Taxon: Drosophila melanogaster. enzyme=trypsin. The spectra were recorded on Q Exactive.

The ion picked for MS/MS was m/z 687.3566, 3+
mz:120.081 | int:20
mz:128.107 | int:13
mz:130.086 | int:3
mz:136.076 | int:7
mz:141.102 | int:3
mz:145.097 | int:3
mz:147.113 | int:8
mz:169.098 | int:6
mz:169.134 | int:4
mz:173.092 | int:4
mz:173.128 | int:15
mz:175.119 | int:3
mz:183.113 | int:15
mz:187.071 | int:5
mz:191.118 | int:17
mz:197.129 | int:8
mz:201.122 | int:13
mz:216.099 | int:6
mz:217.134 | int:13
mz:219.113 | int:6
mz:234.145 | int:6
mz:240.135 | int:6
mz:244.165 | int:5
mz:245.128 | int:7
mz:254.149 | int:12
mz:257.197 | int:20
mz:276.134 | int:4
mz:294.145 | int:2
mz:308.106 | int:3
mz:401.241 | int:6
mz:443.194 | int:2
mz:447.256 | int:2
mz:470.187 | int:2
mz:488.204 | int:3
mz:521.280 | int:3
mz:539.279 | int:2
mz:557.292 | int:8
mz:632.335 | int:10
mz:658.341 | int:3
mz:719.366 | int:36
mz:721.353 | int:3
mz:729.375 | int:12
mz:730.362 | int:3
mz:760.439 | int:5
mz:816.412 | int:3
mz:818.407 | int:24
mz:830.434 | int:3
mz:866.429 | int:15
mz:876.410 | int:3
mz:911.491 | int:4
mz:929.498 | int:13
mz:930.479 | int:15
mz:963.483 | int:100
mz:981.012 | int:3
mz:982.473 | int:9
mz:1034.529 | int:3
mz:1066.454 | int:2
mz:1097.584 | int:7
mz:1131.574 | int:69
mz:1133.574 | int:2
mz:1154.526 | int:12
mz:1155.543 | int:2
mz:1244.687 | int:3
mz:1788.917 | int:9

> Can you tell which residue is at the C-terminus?
That is lysine (K).

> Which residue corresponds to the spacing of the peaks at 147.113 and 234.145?
It works out to 87.032, which fits serine (S) (residue mass 87.032).

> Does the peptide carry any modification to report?
No, none to report.

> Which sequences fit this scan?
VTATGEEKIPAPFSGQNVSK (very high, 99%)

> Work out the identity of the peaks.
147.113 y1 +K | 234.145 y2 +S | 447.256 y4 +NV | 632.335 y6 +GQ | 719.366 y7 +S | 866.429 y8 +F | 963.483 y9 +P | 1034.529 y10 +A | 1131.574 y11 +P | 1788.917 y17 | 930.479 y18²⁺ +A | 981.012 y19²⁺ +T | 201.122 b2 +VT | 816.412 b8 | 929.498 b9 +I | 1097.584 b11 +PA | 130.086 y1-NH3 | 557.292 y11-H2O²⁺ | 183.113 b2-H2O | 254.149 b3-H2O | 911.491 b9-H2O | 173.128 a2 | 244.165 a3 | 141.102 int(PA-CO) | 145.097 int(TA-CO) | 169.098 int(PA) | 173.092 int(TA) | 187.071 int(GE) | 217.134 int(PF-CO) | 245.128 int(PF) | 120.081 F immonium

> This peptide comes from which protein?
MIP22547p1 (Ccy-RA, A0A0D4RRR4), residues 867 to 886 (shared; other genes: 1).

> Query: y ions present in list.
y1, y2, y4, y6, y7, y8, y9, y10, y11, y17, y18 and y19.

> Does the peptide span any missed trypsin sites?
After K8; 1 in total.

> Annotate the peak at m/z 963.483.
The ion at m/z 963.483 is y9, corresponding to the last 9 residues (PFSGQNVSK), charge 1+.